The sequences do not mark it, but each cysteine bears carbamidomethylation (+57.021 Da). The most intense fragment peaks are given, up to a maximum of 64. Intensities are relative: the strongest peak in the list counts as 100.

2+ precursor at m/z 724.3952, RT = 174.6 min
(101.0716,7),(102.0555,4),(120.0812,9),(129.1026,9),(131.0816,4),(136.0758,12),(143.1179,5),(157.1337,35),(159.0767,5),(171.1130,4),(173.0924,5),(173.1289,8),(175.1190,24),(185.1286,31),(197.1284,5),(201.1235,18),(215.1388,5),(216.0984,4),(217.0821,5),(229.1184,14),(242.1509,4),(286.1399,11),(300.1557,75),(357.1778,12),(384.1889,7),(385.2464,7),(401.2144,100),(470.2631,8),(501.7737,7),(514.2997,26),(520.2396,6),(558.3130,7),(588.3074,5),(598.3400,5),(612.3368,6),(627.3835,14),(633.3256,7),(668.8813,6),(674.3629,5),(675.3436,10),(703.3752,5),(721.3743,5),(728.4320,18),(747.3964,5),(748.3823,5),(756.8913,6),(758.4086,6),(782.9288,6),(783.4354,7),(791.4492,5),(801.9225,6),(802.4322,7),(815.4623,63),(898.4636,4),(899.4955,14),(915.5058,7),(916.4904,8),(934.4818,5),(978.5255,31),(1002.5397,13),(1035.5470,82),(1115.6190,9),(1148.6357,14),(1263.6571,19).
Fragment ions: 175.12: y(1) +R, 401.21: y(3) +PE, 514.30: y(4) +I, 627.38: y(5) +L, 728.43: y(6) +T, 815.46: y(7) +S, 978.53: y(8) +Y, 1035.55: y(9) +G, 1148.64: y(10) +L, 1263.66: y(11) +D, 185.13: b(2) +AL, 300.16: b(3) +D, 470.26: b(5) +LG, 633.33: b(6) +Y, 934.48: b(9) +STL, 384.19: y(3)-NH3, 157.13: a(2), 143.12: LG-CO internal, 171.11: LG internal, 197.13: TL-H2O internal, 201.12: LD-CO internal, 215.14: TL internal, 229.12: LD internal, 286.14: DLG internal, 102.06: E immonium, 136.08: Y immonium
Peptide candidates: {"ALDLGYSTLIPER": "99%"}
Molecular formula: C65H106N16O21
Monoisotopic mass: 1446.7718 Da
Precursor error: +2.8 ppm
Explained intensity: 71%
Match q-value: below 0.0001
Measured neutral mass: 1446.776 Da

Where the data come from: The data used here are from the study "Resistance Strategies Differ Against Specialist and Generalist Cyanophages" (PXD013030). The sample: organism: Synechococcus; treatment: cyanophage infection. Digested with trypsin. Data were collected with HCD fragmentation on Q Exactive.